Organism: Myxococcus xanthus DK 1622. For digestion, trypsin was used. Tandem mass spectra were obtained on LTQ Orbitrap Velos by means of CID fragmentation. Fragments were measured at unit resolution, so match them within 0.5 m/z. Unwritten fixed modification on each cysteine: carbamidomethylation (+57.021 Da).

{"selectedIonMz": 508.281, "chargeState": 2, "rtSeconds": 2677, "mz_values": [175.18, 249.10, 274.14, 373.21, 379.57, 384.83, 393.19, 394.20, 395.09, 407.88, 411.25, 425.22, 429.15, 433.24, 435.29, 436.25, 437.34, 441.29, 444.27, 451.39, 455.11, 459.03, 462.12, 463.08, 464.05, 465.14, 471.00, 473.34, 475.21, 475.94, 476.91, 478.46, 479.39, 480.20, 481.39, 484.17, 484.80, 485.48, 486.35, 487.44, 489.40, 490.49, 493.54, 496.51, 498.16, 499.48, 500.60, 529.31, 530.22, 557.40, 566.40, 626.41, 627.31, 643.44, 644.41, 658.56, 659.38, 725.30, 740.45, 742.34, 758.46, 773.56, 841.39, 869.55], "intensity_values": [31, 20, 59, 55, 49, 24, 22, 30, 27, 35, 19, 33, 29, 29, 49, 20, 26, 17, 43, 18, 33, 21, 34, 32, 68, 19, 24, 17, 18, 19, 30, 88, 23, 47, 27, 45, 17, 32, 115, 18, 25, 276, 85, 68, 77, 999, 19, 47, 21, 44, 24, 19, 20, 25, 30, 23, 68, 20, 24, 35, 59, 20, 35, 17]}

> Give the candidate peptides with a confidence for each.
1. GAENSALVVR	0.99

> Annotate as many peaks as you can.
175.18 -> y1, 274.14 -> y2, 373.21 -> y3, 486.35 -> y4, 487.44 -> y4 isotope, 499.48 -> precursor-H2O 2+, 530.22 -> b6, 557.40 -> y5, 627.31 -> y6-NH3, 644.41 -> y6, 725.30 -> b8-NH3, 740.45 -> y7-H2O, 742.34 -> b8, 758.46 -> y7, 841.39 -> b9